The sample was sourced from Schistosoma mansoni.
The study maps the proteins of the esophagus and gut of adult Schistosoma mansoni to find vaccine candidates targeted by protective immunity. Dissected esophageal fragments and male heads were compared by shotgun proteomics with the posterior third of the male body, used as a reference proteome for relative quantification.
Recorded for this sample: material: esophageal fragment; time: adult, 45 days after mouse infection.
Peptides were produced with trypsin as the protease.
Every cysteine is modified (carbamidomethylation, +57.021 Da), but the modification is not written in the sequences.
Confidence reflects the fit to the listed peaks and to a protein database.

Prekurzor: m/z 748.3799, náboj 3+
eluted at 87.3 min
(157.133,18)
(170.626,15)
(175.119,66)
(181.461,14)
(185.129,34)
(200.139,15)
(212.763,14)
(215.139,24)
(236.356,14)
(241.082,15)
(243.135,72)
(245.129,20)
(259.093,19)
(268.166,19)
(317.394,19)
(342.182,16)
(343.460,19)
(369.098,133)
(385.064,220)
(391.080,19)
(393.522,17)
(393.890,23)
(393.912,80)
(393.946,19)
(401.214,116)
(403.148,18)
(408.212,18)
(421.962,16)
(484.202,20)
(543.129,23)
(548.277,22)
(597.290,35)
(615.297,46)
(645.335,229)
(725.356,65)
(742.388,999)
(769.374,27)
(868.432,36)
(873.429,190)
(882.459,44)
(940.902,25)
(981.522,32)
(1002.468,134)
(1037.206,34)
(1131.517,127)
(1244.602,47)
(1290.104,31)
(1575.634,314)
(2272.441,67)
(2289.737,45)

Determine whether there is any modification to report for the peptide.
None.

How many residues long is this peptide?
Its length is 20 residues.

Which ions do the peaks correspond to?
y1	175.119
y3	401.214
y4	548.277
y5	645.335
y6	742.388
y7	873.429
y8	1002.468
y9	1131.517
y10	1244.602
b2	185.129
b6	615.297
y6-NH3	725.356
b3-H2O	268.166
b6-H2O	597.290
b9-H2O	882.459
b10-H2O	981.522
a2	157.133
int(LE-CO)	215.139
int(EE-H2O)	241.082
int(LE)	243.135
int(PF)	245.129
int(EE)	259.093
int(PPF)	342.182
int(ATDD)	403.148

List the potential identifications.
1. IATDDVLATVLEEMPPFPER (99%)

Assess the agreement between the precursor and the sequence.
The mass error is -0.6 ppm, as the calculated m/z is 748.3803.

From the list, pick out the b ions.
b2 and b6.

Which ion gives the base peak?
m/z 742.388 represents y6, namely the last 6 residues (PPFPER), charge 1+.

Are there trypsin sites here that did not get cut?
Missed cleavages: none.